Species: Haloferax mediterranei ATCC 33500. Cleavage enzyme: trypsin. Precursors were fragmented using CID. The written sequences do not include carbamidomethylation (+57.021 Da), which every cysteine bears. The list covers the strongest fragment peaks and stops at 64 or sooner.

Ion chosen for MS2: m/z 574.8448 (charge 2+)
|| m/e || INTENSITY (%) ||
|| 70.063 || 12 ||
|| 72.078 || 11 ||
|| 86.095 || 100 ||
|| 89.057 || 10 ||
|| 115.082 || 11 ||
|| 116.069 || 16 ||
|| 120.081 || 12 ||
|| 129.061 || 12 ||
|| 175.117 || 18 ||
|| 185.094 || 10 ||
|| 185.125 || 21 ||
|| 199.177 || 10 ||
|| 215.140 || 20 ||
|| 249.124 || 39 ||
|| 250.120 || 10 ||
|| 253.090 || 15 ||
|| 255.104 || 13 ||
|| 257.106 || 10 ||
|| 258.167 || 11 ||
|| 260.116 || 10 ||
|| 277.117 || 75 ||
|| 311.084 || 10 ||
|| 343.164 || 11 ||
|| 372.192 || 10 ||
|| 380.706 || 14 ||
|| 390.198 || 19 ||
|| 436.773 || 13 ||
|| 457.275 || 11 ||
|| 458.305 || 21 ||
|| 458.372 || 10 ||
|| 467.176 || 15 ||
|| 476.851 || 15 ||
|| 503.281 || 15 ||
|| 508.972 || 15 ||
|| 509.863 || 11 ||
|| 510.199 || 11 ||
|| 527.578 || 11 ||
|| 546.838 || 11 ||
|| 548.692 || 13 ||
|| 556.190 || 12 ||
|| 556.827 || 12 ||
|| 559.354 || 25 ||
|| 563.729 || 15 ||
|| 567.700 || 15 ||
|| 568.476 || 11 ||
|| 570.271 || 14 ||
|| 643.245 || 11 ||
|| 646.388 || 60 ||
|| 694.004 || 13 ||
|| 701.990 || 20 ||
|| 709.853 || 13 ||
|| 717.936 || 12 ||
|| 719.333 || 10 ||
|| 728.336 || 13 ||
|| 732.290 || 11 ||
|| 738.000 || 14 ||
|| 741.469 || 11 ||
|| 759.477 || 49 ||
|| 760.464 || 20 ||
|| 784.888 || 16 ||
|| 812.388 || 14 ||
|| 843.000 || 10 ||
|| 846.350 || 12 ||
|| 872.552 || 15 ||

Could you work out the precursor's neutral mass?
1147.675 Da, from (m/z − 1.00728) × 2.

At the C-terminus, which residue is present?
Arginine, i.e. R.

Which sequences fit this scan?
1) EFLLSTALVR - good

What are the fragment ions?
imm(V) 72.078
imm(L/I) 86.095
imm(F) 120.081
y1 175.117
int AL 185.125
a2 249.124
b2 277.117
b3-H2O 372.192
b3 390.198
y8++ 436.773
y4 458.305
b4 503.281
y5 559.354
y6 646.388
y7-H2O 741.469
y7 759.477
y8 872.552

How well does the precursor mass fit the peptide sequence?
The error is +13.0 ppm relative to the theoretical m/z of 574.8373.

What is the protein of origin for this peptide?
histidine kinase (atoS, I3RAY5), residues 169 to 178.